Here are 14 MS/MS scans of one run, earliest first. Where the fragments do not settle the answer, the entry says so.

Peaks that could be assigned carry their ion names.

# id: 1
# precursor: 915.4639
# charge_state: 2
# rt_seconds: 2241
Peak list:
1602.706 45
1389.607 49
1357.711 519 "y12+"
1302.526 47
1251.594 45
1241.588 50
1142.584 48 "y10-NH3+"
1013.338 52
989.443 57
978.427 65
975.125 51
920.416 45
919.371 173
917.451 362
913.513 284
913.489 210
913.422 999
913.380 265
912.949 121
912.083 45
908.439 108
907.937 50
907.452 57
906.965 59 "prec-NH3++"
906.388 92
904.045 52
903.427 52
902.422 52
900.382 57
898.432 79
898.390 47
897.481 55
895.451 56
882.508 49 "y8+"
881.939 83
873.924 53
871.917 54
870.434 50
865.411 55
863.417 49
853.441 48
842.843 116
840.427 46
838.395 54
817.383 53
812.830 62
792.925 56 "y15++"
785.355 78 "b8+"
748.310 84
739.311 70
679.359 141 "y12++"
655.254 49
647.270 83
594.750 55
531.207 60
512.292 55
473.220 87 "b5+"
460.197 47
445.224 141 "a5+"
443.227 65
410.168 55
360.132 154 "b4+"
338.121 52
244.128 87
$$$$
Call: NMGGIPTNYHGEVVTIK, 75%; or none of these, 25%

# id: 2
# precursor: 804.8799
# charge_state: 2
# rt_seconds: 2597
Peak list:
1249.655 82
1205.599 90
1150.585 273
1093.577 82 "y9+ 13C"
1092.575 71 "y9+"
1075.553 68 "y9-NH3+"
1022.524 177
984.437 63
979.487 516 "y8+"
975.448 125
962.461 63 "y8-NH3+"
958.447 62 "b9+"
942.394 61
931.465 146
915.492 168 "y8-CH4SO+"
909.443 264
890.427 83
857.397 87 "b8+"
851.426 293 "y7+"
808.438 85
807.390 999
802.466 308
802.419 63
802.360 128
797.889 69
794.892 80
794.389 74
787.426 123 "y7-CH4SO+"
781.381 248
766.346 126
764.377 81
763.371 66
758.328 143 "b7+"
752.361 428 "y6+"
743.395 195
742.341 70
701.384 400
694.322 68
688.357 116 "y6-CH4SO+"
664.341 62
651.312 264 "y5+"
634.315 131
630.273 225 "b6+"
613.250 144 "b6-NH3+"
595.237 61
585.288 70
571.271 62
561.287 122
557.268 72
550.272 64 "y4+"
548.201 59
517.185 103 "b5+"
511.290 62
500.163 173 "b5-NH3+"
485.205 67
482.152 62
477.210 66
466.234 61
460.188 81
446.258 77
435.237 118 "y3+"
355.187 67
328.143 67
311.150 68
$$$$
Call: N[+0.9840]GETNIQVTTDLM[+15.9949]R, 95%

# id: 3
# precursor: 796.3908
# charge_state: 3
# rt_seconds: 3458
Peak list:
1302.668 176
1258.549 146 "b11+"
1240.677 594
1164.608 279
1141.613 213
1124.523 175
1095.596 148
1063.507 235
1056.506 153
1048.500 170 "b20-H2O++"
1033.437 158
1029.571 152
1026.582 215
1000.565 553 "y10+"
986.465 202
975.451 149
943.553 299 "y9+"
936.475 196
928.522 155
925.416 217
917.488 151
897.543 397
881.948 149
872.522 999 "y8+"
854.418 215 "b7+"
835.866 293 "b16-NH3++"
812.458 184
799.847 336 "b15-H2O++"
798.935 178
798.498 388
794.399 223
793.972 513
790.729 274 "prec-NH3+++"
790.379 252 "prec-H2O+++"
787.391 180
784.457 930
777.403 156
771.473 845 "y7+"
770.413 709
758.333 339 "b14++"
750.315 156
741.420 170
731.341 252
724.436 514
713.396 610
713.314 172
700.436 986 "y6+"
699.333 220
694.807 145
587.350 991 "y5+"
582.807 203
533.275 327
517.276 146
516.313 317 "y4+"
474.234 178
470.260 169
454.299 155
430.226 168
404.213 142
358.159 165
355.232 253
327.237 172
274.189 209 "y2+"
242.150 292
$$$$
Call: VLQFHNN[+0.9840]MTGDEGATAIAEIVR, 50%; or VLQFHN[+0.9840]NMTGDEGATAIAEIVR, 30%; or none of these, 20%
The doubt is over which residue is modified.

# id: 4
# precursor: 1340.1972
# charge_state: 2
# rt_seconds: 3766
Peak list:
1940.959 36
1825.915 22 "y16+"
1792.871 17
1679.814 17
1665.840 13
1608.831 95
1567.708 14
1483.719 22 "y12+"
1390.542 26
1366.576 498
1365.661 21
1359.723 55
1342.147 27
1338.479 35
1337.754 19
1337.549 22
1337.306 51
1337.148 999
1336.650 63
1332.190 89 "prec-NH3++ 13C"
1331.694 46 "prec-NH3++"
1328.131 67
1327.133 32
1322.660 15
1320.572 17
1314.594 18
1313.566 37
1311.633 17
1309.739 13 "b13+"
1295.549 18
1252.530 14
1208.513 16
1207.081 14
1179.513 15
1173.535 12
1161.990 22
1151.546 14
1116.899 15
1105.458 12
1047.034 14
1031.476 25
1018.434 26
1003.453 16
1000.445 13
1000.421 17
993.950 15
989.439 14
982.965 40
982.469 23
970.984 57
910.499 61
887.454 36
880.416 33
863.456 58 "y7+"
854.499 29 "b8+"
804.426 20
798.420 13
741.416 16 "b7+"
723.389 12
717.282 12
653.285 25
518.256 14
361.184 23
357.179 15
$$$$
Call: LTVQAEVLN[+0.9840]GAVLEQSYPVEYTVR, 35%; or none of these, 65%

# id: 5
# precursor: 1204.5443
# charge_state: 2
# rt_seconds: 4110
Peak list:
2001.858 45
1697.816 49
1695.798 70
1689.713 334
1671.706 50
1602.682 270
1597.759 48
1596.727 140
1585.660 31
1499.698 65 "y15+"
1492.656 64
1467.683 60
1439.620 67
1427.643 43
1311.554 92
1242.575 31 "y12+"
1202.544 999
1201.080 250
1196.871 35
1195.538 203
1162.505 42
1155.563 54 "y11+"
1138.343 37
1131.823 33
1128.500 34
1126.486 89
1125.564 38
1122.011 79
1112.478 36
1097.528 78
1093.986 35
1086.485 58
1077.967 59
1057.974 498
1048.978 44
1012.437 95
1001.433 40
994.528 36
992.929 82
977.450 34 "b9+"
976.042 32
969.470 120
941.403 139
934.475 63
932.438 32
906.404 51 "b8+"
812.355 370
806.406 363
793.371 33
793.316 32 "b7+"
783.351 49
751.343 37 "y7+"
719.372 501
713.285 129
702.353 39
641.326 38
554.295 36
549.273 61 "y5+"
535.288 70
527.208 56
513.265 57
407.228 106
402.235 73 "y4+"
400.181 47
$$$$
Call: AC[+57.0215]DAFVELADASGYALAMM[+15.9949]PSAK with an M+3 precursor, 45%; or none of these, 55%

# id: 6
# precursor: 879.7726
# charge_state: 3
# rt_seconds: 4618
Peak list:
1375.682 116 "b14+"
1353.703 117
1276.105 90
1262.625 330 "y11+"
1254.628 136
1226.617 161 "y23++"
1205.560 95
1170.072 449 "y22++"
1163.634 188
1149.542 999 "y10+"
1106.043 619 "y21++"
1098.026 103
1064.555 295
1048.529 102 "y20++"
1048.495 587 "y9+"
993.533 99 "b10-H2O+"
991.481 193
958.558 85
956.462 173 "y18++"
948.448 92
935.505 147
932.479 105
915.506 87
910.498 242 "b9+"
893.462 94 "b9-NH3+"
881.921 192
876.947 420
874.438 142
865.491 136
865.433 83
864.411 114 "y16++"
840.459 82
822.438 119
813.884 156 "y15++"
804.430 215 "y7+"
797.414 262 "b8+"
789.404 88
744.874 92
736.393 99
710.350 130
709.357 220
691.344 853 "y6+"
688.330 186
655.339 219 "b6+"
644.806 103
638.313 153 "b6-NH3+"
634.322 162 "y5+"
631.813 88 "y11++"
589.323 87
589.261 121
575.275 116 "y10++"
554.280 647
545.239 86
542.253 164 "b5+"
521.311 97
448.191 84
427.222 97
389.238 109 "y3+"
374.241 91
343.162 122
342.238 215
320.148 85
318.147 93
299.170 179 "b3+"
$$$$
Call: ANLQDLAALTGGEVITDELGMNLEK and a sodium ion in place of a proton (+21.982 Da), position not fixed by the fragments, 90%

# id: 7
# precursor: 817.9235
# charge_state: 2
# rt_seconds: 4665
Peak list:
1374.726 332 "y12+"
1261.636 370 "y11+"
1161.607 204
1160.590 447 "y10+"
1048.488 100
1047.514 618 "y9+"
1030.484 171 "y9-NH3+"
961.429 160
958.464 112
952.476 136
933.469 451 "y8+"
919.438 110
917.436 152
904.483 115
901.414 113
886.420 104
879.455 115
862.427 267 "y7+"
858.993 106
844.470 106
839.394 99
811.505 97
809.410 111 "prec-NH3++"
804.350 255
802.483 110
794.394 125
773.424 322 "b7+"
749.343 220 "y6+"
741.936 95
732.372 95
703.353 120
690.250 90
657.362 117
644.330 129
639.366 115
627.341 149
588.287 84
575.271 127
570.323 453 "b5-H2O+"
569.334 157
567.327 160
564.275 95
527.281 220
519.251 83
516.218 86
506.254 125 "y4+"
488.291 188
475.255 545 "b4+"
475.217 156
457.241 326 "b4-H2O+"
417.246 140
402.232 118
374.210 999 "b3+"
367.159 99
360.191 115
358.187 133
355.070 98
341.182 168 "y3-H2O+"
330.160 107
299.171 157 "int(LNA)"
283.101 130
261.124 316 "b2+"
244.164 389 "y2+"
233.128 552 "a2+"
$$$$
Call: [+26.0157]-SFLTLNALNEFDPK, 90%

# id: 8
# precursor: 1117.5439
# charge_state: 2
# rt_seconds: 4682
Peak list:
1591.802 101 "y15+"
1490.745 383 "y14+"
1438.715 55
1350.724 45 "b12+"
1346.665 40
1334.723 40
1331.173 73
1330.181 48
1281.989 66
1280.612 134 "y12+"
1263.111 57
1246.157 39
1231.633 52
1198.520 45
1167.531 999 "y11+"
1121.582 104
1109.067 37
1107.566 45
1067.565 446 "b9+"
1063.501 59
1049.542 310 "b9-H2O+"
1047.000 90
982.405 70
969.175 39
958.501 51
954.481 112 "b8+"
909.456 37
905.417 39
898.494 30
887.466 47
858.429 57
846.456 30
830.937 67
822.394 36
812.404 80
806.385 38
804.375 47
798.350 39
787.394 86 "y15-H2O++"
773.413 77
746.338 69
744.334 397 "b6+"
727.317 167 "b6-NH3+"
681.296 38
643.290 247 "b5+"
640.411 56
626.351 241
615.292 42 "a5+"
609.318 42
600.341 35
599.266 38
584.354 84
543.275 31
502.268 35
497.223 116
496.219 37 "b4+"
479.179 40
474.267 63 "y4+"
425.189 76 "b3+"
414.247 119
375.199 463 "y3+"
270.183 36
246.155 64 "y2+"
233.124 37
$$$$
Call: NYFAFTPLLPSVTC[+47.9847]GTVEAR, 80%; or none of these, 20%

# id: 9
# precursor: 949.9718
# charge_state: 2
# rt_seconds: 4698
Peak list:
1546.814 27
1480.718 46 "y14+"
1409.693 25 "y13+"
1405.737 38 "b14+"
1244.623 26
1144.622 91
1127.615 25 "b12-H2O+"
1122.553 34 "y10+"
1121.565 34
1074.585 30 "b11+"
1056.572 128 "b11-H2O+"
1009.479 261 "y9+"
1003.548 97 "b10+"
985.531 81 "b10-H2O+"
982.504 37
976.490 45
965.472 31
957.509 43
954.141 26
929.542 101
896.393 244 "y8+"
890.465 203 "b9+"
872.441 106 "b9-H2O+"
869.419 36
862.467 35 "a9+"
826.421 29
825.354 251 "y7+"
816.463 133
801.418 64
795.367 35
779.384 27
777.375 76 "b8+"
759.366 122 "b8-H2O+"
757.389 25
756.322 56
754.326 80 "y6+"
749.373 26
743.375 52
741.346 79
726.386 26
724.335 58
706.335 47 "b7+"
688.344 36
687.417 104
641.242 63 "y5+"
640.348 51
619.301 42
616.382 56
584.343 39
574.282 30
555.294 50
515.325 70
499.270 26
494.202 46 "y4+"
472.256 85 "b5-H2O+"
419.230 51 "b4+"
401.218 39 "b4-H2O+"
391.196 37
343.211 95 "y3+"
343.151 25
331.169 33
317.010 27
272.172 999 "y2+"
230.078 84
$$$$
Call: ATVFATDAILAALM[+15.9949]C[+47.9847]APR, 90%

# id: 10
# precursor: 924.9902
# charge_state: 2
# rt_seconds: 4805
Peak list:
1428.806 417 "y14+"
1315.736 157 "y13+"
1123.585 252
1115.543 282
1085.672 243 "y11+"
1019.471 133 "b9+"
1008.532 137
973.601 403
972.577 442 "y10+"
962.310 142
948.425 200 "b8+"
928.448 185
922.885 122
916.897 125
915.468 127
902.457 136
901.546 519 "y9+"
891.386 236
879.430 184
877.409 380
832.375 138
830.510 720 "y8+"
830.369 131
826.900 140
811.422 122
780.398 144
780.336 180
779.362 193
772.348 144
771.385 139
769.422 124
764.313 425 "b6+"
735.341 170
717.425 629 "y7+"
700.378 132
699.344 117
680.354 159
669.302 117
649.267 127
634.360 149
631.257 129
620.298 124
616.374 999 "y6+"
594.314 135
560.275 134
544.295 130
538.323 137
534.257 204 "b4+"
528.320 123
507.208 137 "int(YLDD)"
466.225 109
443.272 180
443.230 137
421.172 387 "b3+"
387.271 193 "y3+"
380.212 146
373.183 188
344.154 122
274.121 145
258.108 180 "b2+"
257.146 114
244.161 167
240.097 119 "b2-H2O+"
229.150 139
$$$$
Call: [+42.0106]-SQYLDDIAALTGATVIR, 90%

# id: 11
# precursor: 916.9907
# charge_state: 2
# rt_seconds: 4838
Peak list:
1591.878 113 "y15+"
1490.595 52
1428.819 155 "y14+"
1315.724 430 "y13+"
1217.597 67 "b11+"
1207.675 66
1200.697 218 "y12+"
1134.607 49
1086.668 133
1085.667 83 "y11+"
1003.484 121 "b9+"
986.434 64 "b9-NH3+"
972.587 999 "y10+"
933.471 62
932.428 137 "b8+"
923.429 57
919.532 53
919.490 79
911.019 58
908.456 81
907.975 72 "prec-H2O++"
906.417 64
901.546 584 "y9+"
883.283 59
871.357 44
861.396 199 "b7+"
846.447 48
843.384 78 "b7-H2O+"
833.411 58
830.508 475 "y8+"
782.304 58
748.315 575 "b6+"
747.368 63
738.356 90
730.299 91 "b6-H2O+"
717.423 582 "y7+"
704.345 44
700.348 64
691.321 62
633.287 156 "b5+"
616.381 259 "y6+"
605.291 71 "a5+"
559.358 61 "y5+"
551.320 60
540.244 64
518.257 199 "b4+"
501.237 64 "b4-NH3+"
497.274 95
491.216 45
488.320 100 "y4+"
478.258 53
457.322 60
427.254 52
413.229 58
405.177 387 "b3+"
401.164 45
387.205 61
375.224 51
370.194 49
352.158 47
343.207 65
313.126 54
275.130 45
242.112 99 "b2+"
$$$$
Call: [+26.0157]-SQYLDDIAALTGATVIR, 85%; or none of these, 15%

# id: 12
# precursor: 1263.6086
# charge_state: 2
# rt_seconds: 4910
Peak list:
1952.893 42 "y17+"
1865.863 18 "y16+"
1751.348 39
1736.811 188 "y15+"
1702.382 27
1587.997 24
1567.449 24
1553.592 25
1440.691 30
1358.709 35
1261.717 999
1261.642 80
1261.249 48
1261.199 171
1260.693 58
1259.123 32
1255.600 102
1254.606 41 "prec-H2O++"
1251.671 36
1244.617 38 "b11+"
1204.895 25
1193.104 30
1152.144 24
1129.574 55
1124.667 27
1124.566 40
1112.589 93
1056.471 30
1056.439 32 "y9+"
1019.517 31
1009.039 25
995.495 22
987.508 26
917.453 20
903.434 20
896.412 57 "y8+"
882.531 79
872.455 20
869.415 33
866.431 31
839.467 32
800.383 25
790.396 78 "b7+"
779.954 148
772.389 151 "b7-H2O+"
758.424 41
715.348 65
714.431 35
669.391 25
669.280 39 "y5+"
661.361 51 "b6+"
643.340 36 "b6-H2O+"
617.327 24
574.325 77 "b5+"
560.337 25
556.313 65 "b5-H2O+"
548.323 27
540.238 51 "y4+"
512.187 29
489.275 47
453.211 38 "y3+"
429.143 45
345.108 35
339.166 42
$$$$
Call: [+26.0157]-LSFTVSEPEDLLLC[+57.0215]GGLESYDR, 40%; or none of these, 60%

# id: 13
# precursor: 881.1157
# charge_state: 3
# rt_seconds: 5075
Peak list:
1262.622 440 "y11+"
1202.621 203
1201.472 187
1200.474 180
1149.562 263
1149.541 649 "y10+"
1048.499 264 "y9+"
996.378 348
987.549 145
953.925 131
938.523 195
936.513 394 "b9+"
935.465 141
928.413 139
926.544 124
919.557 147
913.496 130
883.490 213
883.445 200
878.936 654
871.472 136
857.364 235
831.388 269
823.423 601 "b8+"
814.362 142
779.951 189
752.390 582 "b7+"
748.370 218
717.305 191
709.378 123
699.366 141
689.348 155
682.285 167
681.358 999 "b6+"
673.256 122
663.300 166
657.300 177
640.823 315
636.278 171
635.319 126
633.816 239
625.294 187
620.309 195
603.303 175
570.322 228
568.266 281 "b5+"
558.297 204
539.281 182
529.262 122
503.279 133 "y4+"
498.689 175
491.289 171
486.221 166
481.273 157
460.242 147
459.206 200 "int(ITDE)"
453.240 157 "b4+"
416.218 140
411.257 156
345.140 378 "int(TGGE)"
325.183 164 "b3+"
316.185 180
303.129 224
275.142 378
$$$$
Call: [+26.0157]-ANLQDLAALTGGEVITDELGMNLEK, 40%; or none of these, 60%

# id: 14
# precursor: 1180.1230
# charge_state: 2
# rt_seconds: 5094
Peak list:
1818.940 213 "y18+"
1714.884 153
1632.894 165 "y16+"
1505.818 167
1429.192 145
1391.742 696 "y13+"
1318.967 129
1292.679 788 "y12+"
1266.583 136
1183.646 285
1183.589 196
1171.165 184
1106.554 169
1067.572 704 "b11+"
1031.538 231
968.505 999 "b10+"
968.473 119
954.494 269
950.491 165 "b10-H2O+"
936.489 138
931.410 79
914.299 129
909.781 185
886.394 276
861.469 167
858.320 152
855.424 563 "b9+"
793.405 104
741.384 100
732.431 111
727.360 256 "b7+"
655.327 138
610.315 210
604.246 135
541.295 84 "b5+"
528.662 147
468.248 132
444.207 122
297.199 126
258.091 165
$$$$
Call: N[+0.9840]QALIDAGAIVPTSFEALESAIK, 55%; or none of these, 45%

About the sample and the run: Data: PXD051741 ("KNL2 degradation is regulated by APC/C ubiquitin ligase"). Material from Arabidopsis thaliana was analysed. Conditions of this sample: extract: IgG bead affinity purification, in-gel tryptic digest. Proteins were digested with trypsin. MS used: maXis.